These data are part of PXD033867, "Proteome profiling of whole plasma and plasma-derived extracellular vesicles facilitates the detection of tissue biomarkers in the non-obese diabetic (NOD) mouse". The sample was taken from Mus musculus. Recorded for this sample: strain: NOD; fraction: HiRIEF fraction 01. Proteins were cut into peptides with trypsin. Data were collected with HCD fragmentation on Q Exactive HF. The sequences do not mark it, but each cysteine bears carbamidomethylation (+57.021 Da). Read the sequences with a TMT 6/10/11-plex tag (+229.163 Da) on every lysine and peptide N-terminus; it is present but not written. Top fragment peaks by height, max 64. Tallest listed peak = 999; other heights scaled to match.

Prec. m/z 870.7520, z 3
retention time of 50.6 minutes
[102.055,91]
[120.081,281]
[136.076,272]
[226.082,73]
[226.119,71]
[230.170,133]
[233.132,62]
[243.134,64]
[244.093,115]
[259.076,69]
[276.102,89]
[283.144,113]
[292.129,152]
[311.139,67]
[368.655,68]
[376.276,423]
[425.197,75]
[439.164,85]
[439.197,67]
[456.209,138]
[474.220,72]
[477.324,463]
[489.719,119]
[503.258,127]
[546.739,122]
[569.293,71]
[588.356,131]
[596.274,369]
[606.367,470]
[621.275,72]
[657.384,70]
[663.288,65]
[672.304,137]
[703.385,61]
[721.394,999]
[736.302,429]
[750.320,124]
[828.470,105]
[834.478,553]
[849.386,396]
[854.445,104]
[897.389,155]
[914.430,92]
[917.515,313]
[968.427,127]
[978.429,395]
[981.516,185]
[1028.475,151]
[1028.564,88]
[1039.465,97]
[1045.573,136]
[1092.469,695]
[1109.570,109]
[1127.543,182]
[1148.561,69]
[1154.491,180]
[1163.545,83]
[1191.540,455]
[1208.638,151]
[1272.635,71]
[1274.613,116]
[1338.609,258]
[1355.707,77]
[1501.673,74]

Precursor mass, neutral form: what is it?
2609.234 Da; that is (m/z − 1.00728) times 3.

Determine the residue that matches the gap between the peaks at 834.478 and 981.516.
That is a gap of 147.038, so it matches methionine (M) with oxidation (residue mass 147.035).

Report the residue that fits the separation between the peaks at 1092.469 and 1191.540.
The peaks are 99.071 apart, matching valine (V) with residue mass 99.068.

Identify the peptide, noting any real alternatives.
DM[Oxidation]EDLENVFYQM[Oxidation]IDETK 99%

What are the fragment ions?
102.055 → immonium E
120.081 → immonium F
136.076 → immonium Y
226.082 → internal EN-H2O
230.170 → whole tag
243.134 → internal LE
244.093 → internal EN
276.102 → internal QM[Oxidation]
283.144 → internal FY-CO
292.129 → internal YQ
311.139 → internal FY
376.276 → y1
439.164 → internal YQM[Oxidation]
439.197 → internal FYQ
474.220 → b2-H2O
477.324 → y2
588.356 → y3-H2O
606.367 → y3
621.275 → b3
672.304 → b4-CH4SO
703.385 → y4-H2O
721.394 → y4
736.302 → b4
834.478 → y5
849.386 → b5
914.430 → b6-CH4SO
917.515 → y6-CH4SO
978.429 → b6
981.516 → y6
1028.475 → b7-CH4SO
1045.573 → y7-CH4SO
1092.469 → b7
1109.570 → y7
1127.543 → b8-CH4SO
1163.545 → a8
1191.540 → b8
1208.638 → y8-CH4SO
1272.635 → y8
1274.613 → b9-CH4SO
1338.609 → b9
1355.707 → y9-CH4SO
1501.673 → b10